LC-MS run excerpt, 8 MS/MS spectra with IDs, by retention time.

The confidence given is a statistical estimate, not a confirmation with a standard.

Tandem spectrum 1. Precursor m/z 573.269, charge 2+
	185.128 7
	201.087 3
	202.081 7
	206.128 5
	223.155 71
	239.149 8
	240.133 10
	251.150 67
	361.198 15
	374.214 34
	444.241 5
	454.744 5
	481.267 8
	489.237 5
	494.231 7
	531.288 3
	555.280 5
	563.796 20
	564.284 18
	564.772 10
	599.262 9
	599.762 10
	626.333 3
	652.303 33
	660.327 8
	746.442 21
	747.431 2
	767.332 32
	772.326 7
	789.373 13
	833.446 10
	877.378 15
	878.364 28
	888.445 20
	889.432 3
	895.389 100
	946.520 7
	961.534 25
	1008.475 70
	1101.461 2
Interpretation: HLQDYDQAR (confidence 0.99)
Fragment matches:
* 374.21 = y3
* 489.24 = y4
* 652.30 = y5
* 767.33 = y6
* 895.39 = y7
* 1008.48 = y8
* 251.15 = b2
* 494.23 = b4
* 772.33 = b6
* 877.38 = y7-H2O
* 878.36 = y7-NH3
* 361.20 = b3-H2O
* 223.16 = a2

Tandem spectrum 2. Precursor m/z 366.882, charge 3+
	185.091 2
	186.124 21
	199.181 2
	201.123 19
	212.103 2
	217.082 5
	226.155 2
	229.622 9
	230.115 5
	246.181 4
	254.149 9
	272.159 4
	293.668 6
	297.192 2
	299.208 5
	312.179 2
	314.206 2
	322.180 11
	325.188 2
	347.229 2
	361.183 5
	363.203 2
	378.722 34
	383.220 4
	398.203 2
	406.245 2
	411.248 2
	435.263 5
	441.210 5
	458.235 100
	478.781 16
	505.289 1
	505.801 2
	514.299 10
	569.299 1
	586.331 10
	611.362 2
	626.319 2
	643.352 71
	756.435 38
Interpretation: AASILGKPADR (confidence 0.99)
Fragment matches:
* 361.18 = y3
* 458.24 = y4
* 229.62 = y4^2
* 586.33 = y5
* 293.67 = y5^2
* 643.35 = y6
* 322.18 = y6^2
* 756.44 = y7
* 378.72 = y7^2
* 435.26 = y8^2
* 478.78 = y9^2
* 514.30 = y10^2
* 230.12 = b3
* 441.21 = y4-NH3
* 569.30 = y5-NH3
* 626.32 = y6-NH3
* 505.29 = y10-H2O^2
* 212.10 = b3-H2O
* 325.19 = b4-H2O
* 186.12 = GK internal
* 201.12 = SI internal
* 226.16 = KP internal
* 254.15 = ASI-H2O internal
* 272.16 = ASI internal
* 297.19 = KPA internal
* 299.21 = LGK internal
* 314.21 = SIL internal

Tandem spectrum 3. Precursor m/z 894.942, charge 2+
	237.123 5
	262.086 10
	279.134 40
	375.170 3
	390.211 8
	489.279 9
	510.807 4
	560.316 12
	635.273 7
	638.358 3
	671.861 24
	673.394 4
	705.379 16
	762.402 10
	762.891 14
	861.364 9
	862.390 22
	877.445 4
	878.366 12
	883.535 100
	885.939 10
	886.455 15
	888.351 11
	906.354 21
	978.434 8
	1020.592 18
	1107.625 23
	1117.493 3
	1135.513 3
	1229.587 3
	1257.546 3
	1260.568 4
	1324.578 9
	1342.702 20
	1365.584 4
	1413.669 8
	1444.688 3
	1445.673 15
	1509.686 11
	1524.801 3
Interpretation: TYDSNTSHPLLAVAGSR (confidence 0.90)
Fragment matches:
* 390.21 = y4
* 489.28 = y5
* 560.32 = y6
* 673.39 = y7
* 883.54 = y9
* 1020.59 = y10
* 510.81 = y10^2
* 1107.63 = y11
* 705.38 = y14^2
* 1524.80 = y15
* 762.89 = y15^2
* 906.35 = b8
* 1229.59 = b11
* 888.35 = b8-H2O
* 237.12 = a2
* 878.37 = a8
* 885.94 = parent-H2O^2

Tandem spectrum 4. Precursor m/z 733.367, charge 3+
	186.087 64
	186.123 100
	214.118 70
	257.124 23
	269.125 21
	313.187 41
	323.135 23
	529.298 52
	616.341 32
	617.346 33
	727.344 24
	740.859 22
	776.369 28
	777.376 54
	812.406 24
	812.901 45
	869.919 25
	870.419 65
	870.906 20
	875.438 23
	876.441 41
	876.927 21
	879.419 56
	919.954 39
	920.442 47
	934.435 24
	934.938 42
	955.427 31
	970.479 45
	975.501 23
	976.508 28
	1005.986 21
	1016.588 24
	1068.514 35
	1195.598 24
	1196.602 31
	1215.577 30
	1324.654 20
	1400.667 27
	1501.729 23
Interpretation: NVVQGGAATGQFLC(cam)Q(deam)HPDVAK (confidence 0.90)
Fragment matches:
* 529.30 = y5
* 955.43 = y8
* 1068.51 = y9
* 1215.58 = y10
* 1400.67 = y12
* 1501.73 = y13
* 879.42 = y17^2
* 214.12 = b2
* 313.19 = b3
* 870.42 = y17-H2O^2
* 870.91 = y17-NH3^2
* 934.44 = y18-H2O^2
* 934.94 = y18-NH3^2
* 186.12 = a2
* 186.09 = QG internal
* 257.12 = GGAA internal

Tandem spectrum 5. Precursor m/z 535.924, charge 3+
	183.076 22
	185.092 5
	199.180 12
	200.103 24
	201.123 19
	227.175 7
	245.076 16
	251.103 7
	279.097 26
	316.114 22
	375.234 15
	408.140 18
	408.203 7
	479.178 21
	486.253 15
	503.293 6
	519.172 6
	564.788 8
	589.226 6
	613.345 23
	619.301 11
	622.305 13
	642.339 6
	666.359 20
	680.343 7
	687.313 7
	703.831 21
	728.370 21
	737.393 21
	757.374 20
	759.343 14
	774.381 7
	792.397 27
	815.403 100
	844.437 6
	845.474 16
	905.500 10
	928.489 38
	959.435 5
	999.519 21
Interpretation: AQYDEAISDYFRK (confidence 0.99)
Fragment matches:
* 613.35 = y4
* 728.37 = y5
* 815.40 = y6
* 408.20 = y6^2
* 928.49 = y7
* 999.52 = y8
* 564.79 = y9^2
* 622.31 = y10^2
* 703.83 = y11^2
* 200.10 = b2
* 759.34 = y12-NH3^2
* 183.08 = b2-NH3
* 589.23 = b5-H2O
* 201.12 = IS internal
* 245.08 = DE internal
* 251.10 = YD-CO internal
* 279.10 = YD internal
* 316.11 = DEA internal
* 408.14 = YDE internal
* 479.18 = YDEA internal

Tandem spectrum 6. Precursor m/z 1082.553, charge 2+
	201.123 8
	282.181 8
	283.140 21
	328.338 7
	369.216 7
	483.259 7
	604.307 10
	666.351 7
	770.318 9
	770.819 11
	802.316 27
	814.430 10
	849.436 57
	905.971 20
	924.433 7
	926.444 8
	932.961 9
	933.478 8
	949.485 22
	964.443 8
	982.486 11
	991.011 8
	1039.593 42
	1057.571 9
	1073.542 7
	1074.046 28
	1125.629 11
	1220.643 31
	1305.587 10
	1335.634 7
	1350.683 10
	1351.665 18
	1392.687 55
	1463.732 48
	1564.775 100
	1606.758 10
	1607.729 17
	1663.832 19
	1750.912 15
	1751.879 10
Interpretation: LSVNSVTAGDYSRPLHISTF (confidence 0.99)
Fragment matches:
* 604.31 = y5
* 814.43 = y7
* 1057.57 = y9
* 1220.64 = y10
* 1392.69 = y12
* 1463.73 = y13
* 1564.78 = y14
* 1663.83 = y15
* 932.96 = y17^2
* 982.49 = y18^2
* 201.12 = b2
* 1350.68 = b13
* 849.44 = b16^2
* 905.97 = b17^2
* 949.49 = b18^2
* 924.43 = y17-NH3^2
* 282.18 = b3-H2O
* 483.26 = b5-H2O
* 926.44 = b10-H2O
* 991.01 = b19-H2O^2
* 1073.54 = parent-H2O^2
* 1074.05 = parent-NH3^2

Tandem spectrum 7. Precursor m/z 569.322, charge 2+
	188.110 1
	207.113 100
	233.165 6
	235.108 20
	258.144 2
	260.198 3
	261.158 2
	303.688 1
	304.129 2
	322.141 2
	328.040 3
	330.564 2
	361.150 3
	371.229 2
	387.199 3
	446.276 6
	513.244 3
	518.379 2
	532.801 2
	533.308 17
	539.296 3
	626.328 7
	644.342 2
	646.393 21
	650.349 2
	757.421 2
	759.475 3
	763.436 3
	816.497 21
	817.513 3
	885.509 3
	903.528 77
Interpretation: SFSGLLSWLK (confidence 0.99)
Fragment matches:
* 260.20 = y2
* 446.28 = y3
* 533.31 = y4
* 646.39 = y5
* 759.48 = y6
* 816.50 = y7
* 903.53 = y8
* 235.11 = b2
* 322.14 = b3
* 304.13 = b3-H2O
* 361.15 = b4-H2O
* 207.11 = a2
* 258.14 = SGL internal
* 371.23 = SGLL internal

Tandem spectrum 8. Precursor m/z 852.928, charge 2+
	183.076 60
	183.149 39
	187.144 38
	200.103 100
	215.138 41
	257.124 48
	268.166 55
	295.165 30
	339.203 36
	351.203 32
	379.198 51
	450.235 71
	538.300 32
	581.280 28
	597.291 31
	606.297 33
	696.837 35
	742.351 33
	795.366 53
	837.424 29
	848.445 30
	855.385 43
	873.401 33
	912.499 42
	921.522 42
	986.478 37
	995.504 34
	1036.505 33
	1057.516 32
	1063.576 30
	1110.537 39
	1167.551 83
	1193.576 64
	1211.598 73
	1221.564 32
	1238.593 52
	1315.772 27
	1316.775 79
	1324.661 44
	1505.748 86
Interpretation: AQGPLAMLQHFDTIY (confidence 0.99)
Fragment matches:
* 295.17 = y2
* 795.37 = y6
* 1036.51 = y8
* 1167.55 = y9
* 1238.59 = y10
* 1505.75 = y13
* 200.10 = b2
* 257.12 = b3
* 538.30 = b6
* 1221.56 = y10-NH3
* 183.08 = b2-NH3
* 450.24 = b5-NH3
* 696.84 = b13-H2O^2
* 268.17 = GPL internal
* 339.20 = GPLA internal

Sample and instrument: Sample source (organism): Homo sapiens. Recorded for this sample: run type: fraction series; material: cell lysate tryptic digest; method: 2D SCX-RP UHPLC-MS/MS, long gradients; fraction: SCX 50 mM salt step. Tandem mass spectra were obtained by HCD.